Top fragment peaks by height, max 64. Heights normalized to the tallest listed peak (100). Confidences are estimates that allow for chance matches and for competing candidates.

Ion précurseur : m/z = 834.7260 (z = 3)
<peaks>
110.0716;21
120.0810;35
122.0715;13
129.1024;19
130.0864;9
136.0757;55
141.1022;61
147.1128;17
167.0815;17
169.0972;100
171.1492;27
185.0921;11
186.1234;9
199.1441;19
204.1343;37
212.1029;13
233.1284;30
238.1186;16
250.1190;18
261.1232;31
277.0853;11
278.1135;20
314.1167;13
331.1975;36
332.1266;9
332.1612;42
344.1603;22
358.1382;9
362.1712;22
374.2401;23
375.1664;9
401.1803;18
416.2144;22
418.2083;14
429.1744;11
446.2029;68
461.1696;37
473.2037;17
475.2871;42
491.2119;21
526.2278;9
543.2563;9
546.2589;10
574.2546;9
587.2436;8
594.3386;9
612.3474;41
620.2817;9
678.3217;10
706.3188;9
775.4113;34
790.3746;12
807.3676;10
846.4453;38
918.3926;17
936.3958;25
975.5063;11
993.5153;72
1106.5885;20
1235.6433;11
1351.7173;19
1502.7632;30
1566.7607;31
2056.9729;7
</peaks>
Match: PAYNPYTEPSM[Oxidation]EIFAYHTGLGK [good]
Modifications: oxidation on M11
Chemical formula: C115H164N26O35S
Error: -0.5 ppm
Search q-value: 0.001
Precursor neutral mass: 2501.156 Da
Order not shown by the fragments: P1-A2, P9-M11, E12-I13, G19-L20
Ion assignments:
<peaks>
110.0716;21 "imm. H"
120.0810;35 "imm. F"
122.0715;13 "?"
129.1024;19 "y1-H2O"
130.0864;9 "y1-NH3"
136.0757;55 "imm. Y"
141.1022;61 "a2"
147.1128;17 "y1"
167.0815;17 "PS-H2O internal"
169.0972;100 "b2"
171.1492;27 "?"
185.0921;11 "PS internal"
186.1234;9 "y2-H2O"
199.1441;19 "?"
204.1343;37 "y2"
212.1029;13 "NP internal"
233.1284;30 "PY-CO internal"
238.1186;16 "?"
250.1190;18 "YN-CO internal"
261.1232;31 "PY internal"
277.0853;11 "M[Oxidation]E internal"
278.1135;20 "YN internal"
314.1167;13 "PSM[Oxidation]-H2O internal"
331.1975;36 "?"
332.1266;9 "PSM[Oxidation] internal"
332.1612;42 "b3"
344.1603;22 "PYT-H2O internal"
358.1382;9 "?"
362.1712;22 "PYT internal"
374.2401;23 "y4"
375.1664;9 "YNP internal"
401.1803;18 "?"
416.2144;22 "?"
418.2083;14 "a4"
429.1744;11 "b4-NH3"
446.2029;68 "b4"
461.1696;37 "EPSM[Oxidation] internal"
473.2037;17 "?"
475.2871;42 "y5"
491.2119;21 "PYTE internal"
526.2278;9 "b5-NH3"
543.2563;9 "b5"
546.2589;10 "?"
574.2546;9 "PSM[Oxidation]EI internal"
587.2436;8 "?"
594.3386;9 "y6-H2O"
612.3474;41 "y6"
620.2817;9 "?"
678.3217;10 "a6"
706.3188;9 "b6"
775.4113;34 "y7"
790.3746;12 "?"
807.3676;10 "b7"
846.4453;38 "y8"
918.3926;17 "b8-H2O"
936.3958;25 "?"
975.5063;11 "y9-H2O"
993.5153;72 "y9"
1106.5885;20 "?"
1235.6433;11 "y11"
1351.7173;19 "?"
1502.7632;30 "y14-CH4SO"
1566.7607;31 "y14"
2056.9729;7 "y18"
</peaks>

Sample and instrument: The study's record names Spodoptera frugiperda and Trichoplusia ni. Recorded for this sample: strain: Sf21; material: cells; extract: tryptic peptides, high pH reversed-phase prefractionated; method: MaxQuant Andromeda peak list, HCD FTMS. Digestion: trypsin. Fragment peaks have been charge-reduced to 1+ wherever their charge could be determined.